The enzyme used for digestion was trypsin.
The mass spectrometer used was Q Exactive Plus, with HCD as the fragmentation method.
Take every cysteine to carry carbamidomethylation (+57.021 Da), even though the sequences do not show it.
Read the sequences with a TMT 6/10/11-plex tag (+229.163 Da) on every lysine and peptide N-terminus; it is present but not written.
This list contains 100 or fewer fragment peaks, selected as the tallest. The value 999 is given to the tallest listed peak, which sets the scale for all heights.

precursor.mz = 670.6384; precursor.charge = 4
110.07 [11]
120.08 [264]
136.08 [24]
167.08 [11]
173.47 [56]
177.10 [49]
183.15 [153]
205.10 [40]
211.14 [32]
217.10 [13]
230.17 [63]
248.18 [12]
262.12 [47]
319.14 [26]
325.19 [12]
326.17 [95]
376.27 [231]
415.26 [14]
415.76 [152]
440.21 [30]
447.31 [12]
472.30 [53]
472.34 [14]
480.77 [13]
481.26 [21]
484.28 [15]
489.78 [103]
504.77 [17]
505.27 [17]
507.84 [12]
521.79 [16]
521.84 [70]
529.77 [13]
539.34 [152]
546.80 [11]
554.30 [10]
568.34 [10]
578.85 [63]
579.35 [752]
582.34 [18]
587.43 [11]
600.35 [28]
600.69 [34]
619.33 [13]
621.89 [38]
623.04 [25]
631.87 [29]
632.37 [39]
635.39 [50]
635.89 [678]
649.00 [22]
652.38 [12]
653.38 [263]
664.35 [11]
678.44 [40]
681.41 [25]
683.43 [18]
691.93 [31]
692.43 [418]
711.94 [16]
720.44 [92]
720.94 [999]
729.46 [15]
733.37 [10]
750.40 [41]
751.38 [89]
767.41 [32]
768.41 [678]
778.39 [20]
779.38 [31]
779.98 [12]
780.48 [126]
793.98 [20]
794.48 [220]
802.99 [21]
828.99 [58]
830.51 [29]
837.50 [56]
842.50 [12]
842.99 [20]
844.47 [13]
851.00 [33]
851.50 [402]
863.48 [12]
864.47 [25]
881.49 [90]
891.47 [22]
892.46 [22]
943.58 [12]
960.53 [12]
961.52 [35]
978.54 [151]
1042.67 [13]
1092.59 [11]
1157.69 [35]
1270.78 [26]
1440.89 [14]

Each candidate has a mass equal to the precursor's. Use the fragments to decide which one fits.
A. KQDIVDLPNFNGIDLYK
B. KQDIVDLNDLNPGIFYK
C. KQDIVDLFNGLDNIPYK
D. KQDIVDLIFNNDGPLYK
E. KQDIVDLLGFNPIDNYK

Which one? E, KQDIVDLLGFNPIDNYK. b and y ions with a match: 13 for A, 13 for B, 16 for C, 14 for D and 24 for E.

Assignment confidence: 0.99
Peak identities:
120.08 → immonium F
136.08 → immonium Y
177.10 → int GF-CO
183.15 → int PI-CO
205.10 → int GF
211.14 → int PI
230.17 → cleaved tag
262.12 → int FN
319.14 → int GFN
325.19 → int NPI
326.17 → int PID
376.27 → y1
415.76 → b3 2+
440.21 → int NPID
472.30 → b4 2+
480.77 → y6-H2O 2+
481.26 → y6-NH3 2+
489.78 → y6 2+
521.84 → b5 2+
539.34 → y2
546.80 → y7 2+
579.35 → b6 2+
587.43 → b1
635.89 → b7 2+
653.38 → y3
683.43 → b8-H2O 2+
692.43 → b8 2+
711.94 → b9-H2O 2+
720.94 → b9 2+
750.40 → y4-H2O
751.38 → y4-NH3
768.41 → y4
794.48 → b10 2+
830.51 → b3
842.50 → b11-H2O 2+
842.99 → b11-NH3 2+
851.50 → b11 2+
863.48 → y5-H2O
864.47 → y5-NH3
881.49 → y5
960.53 → y6-H2O
961.52 → y6-NH3
978.54 → y6
1042.67 → b5
1092.59 → y7
1157.69 → b6
1270.78 → b7
1440.89 → b9